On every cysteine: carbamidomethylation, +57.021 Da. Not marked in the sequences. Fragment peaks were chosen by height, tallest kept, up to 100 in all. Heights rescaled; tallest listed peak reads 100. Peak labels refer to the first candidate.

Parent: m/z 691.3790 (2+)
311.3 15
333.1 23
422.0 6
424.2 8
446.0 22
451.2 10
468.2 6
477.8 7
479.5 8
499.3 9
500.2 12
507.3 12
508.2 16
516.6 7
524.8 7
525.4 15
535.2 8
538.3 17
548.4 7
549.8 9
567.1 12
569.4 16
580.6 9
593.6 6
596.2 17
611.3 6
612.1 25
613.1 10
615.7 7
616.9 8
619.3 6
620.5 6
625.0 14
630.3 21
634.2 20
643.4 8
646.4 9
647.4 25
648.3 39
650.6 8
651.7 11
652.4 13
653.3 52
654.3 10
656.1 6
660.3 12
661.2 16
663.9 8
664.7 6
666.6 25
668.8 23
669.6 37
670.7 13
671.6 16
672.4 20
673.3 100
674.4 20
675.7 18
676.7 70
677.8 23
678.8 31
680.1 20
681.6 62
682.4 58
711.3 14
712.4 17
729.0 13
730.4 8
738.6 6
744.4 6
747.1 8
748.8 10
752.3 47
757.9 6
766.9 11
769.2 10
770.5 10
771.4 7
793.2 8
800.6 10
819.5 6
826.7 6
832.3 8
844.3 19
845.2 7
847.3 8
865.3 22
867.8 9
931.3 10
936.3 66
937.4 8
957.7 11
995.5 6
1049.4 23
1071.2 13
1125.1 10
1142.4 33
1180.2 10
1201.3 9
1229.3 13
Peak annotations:
* 424.2 = y4+
* 538.3 = y5+ +N
* 653.3 = y6+ +D
* 752.3 = y7+ +V
* 865.3 = y8+ +L
* 936.3 = y9+ +A
* 1049.4 = y10+ +I
* 525.4 = y10++
* 634.2 = y12++ +SM
* 333.1 = b3+ +NSM
* 446.0 = b4+ +I
* 630.3 = b6+ +AL
* 729.0 = b7+ +V
* 844.3 = b8+ +D
* 1071.2 = b10+ +NL
* 1142.4 = b11+ +A
* 1229.3 = b12+ +S
* 847.3 = y8-H2O+
* 612.1 = b6-H2O+
* 711.3 = b7-H2O+
* 654.3 = y6+ isotope
* 845.2 = b8+ isotope
* 937.4 = y9+ isotope
Ranking: {"NSMIALVDNLASK[+6.0201]": 0.99}
Modified residues: a heavy SILAC label on K13
Calculated monoisotopic mass: 1380.7378 Da
Precursor error: +4.1 ppm
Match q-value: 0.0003
Source protein: Unconventional myosin-Id (Myo1d, Q5SYD0)
Measured neutral mass: 1380.743 Da
Residues whose order the peaks leave open: S2-M3

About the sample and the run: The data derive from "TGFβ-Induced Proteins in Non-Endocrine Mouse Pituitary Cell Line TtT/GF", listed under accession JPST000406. The sample was prepared from Mus musculus. Recorded for this sample: strain: TtT/GF; material: cultured cells; silac mix: vehicle (light) and SB431542 TGFβ receptor I inhibitor (heavy); fraction: fraction 7. Proteolysis was carried out with trypsin. Mass spectrometer used: LTQ Orbitrap. Expect fragment mass errors of up to 0.5 m/z.